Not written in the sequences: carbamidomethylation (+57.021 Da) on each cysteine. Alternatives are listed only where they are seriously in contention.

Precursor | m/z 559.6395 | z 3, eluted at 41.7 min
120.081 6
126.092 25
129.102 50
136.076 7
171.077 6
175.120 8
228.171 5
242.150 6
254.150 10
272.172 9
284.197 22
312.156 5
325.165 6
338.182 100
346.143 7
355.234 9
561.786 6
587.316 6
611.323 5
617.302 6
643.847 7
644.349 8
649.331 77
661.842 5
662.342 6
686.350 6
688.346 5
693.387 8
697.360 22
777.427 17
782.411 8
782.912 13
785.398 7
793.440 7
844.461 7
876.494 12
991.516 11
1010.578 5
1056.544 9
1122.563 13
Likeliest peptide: (ac)-IKATVMDVKPVDYR
P(correct): 95%
Modifications: acetylation on the N-terminus | Elemental formula: C75H125N19O22S | Error: -0.0 ppm | Explained intensity: 63% | Source protein: Replication protein A 70 kDa DNA-binding subunit (RPA1, P27694) | Organism: Homo sapiens | Neutral mass: 1675.897 Da
Fragment ions: 338.182 y2 | 649.331 y5 | 697.360 y12^2 | 284.197 b2 | 777.427 y6 | 1122.563 y9 | 876.494 y7 | 991.516 y8 | 355.234 b3 | 175.120 y1 | 136.076 imm Y | 346.143 internal-VMD | 325.165 y5^2 | 561.786 y9^2 | 662.342 y11^2 iso1 | 1010.578 b9-H2O | 661.842 y11^2 | 312.156 internal-PVD | 611.323 y10^2 | 228.171 internal-VK

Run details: The sample was taken from Homo sapiens. Digestion protease: trypsin. Fragmentation technique: HCD.